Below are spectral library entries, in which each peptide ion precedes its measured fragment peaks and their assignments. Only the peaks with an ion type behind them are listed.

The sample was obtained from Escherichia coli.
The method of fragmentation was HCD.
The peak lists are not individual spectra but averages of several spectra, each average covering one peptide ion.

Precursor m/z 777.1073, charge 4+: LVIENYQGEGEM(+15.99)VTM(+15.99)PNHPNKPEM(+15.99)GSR
> [101.071, 61] = immonium Q
> [102.056, 76] = immonium E
> [136.075, 290] = immonium Y
> [175.120, 94] = y1
> [185.164, 999] = a2
> [213.159, 816] = b2
> [250.118, 198] = int(NY-CO)
> [278.114, 87] = int(NY)
> [292.129, 119] = int(YQ)
> [326.242, 127] = b3
> [357.176, 244] = int(IEN)
> [455.286, 100] = b4
> [516.250, 182] = y9^2
> [520.240, 98] = int(IENY)
> [552.304, 101] = b5-NH3
> [569.330, 93] = b5
> [625.284, 71] = y16^3
> [658.328, 191] = y12-CH4SO^2
> [690.325, 655] = y12^2
> [692.302, 271] = y6
> [715.361, 64] = b6-NH3
> [731.847, 146] = y13-CH4SO^2
> [763.843, 177] = y13^2
> [782.366, 498] = y14-CH4SO^2
> [814.367, 611] = y14^2
> [831.901, 230] = y15-CH4SO^2
> [863.900, 311] = y15^2
> [905.417, 244] = y16-CH4SO^2
> [937.416, 191] = y16^2
> [998.448, 206] = y18-CH4SO^2
> [1030.453, 260] = y18^2
> [1091.482, 397] = y20-CH4SO^2
> [1123.484, 333] = y20^2
Probability: 99%

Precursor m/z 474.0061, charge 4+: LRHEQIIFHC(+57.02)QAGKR
> [133.043, 147] = immonium C(cam)
> [158.092, 124] = y1-NH3
> [175.119, 999] = y1
> [186.124, 98] = int(GK)
> [199.180, 238] = int(II-CO)
> [200.103, 119] = int(QA)
> [204.131, 129] = b3^2
> [227.176, 55] = int(II)
> [242.150, 625] = int(QI)
> [253.165, 290] = b2-NH3
> [257.139, 168] = int(FH-CO)
> [268.651, 199] = b4^2
> [270.192, 355] = b2
> [285.134, 304] = int(FH)
> [332.680, 953] = b5^2
> [333.187, 724] = b5^2 13C
> [360.186, 198] = y6^2
> [360.236, 251] = y3
> [389.221, 374] = b6^2
> [398.222, 121] = int(IFH)
> [407.251, 413] = b3
> [428.714, 671] = y7^2
> [431.273, 561] = y4
> [445.764, 146] = b7^2
> [502.248, 521] = y8^2
> [536.293, 295] = b4
> [542.304, 124] = y5-NH3
> [558.790, 320] = y9^2
> [559.327, 319] = y5
> [615.331, 194] = y10^2
> [664.358, 385] = b5
> [702.334, 130] = y6-NH3
> [719.363, 868] = y6
> [777.435, 203] = b6
> [856.423, 207] = y7
> [890.519, 116] = b7
> [1003.490, 146] = y8
> [1037.588, 140] = b8
Probability: 99%

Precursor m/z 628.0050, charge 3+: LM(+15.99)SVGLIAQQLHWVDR
> [101.071, 235] = immonium Q
> [104.053, 91] = immonium M
> [110.071, 826] = immonium H
> [112.087, 104] = immonium R-NH3
> [157.109, 60] = y1-H2O
> [158.092, 140] = y1-NH3
> [159.092, 145] = immonium W
> [175.119, 999] = y1
> [197.129, 322] = b2-CH4SO
> [226.119, 164] = int(SVG-H2O)
> [244.129, 373] = int(SVG)
> [261.127, 241] = b2
> [270.182, 84] = int(VGL)
> [284.162, 95] = b3-CH4SO
> [284.197, 157] = int(GLI)
> [290.147, 100] = y2
> [313.188, 64] = int(IAQ)
> [330.147, 155] = b3-H2O
> [334.142, 75] = int(M(+15.99)SV)
> [348.159, 117] = b3
> [355.235, 75] = int(GLIA)
> [357.215, 130] = int(SVGL)
> [389.215, 125] = y3
> [532.773, 104] = y8-NH3^2
> [575.294, 316] = y4
> [712.352, 357] = y5
> [825.438, 206] = y6
> [953.498, 209] = y7
> [1081.560, 213] = y8
> [1152.589, 403] = y9
> [1265.681, 173] = y10
> [1435.795, 90] = y12
Probability: 99%